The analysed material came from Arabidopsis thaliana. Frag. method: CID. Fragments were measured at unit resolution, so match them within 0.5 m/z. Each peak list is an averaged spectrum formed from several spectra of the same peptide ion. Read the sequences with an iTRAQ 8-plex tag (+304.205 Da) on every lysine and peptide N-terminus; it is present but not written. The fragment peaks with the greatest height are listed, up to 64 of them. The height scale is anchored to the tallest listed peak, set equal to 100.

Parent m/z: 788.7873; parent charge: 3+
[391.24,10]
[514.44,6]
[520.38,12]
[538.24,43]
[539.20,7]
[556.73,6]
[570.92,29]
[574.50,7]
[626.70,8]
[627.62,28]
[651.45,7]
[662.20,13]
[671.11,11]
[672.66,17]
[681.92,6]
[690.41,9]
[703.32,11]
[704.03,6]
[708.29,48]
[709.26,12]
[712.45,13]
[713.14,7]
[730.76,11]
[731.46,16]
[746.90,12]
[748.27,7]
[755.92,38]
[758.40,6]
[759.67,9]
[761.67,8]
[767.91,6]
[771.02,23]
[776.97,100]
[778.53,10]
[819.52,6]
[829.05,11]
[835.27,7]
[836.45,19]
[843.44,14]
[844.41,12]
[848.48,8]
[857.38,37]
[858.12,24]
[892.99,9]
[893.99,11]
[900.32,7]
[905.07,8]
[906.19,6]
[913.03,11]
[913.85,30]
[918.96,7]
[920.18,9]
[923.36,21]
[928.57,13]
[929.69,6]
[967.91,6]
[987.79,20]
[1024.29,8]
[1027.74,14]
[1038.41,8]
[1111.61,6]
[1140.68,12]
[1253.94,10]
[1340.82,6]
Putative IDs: {"ILGGIGIVILSTSQGIM(+15.99)TDR": 0.99}
Modifications: oxidation on M17 | Theoretical neutral mass: 2363.3401 Da | Intensity explained: 48% | Backbone bonds with an ion: 12 of 19 | Taxon: Arabidopsis thaliana | Residues the ladder does not order: I1-I5, G6-I7, T18-R20
Peaks accounted for:
[391.24,10] y3
[514.44,6] unknown
[520.38,12] unknown
[538.24,43] y4
[539.20,7] y4 13C
[556.73,6] y10(2+)
[570.92,29] unknown
[574.50,7] unknown
[626.70,8] unknown
[627.62,28] b10(2+)
[651.45,7] unknown
[662.20,13] unknown
[671.11,11] b11(2+)
[672.66,17] unknown
[681.92,6] unknown
[690.41,9] unknown
[703.32,11] unknown
[704.03,6] unknown
[708.29,48] y6
[709.26,12] y6 13C
[712.45,13] b12-18(2+)
[713.14,7] unknown
[730.76,11] unknown
[731.46,16] unknown
[746.90,12] unknown
[748.27,7] unknown
[755.92,38] b13-18(2+)
[758.40,6] b5
[759.67,9] unknown
[761.67,8] unknown
[767.91,6] unknown
[771.02,23] unknown
[776.97,100] unknown
[778.53,10] unknown
[819.52,6] unknown
[829.05,11] b14(2+)
[835.27,7] unknown
[836.45,19] y7
[843.44,14] unknown
[844.41,12] unknown
[848.48,8] b15-18(2+)
[857.38,37] b15(2+)
[858.12,24] unknown
[892.99,9] unknown
[893.99,11] unknown
[900.32,7] unknown
[905.07,8] b16-18(2+)
[906.19,6] unknown
[913.03,11] unknown
[913.85,30] b16(2+)
[918.96,7] unknown
[920.18,9] unknown
[923.36,21] y8
[928.57,13] b7
[929.69,6] b7 13C
[967.91,6] unknown
[987.79,20] b17(2+)
[1024.29,8] y9
[1027.74,14] b8
[1038.41,8] unknown
[1111.61,6] y10
[1140.68,12] b9
[1253.94,10] b10
[1340.82,6] b11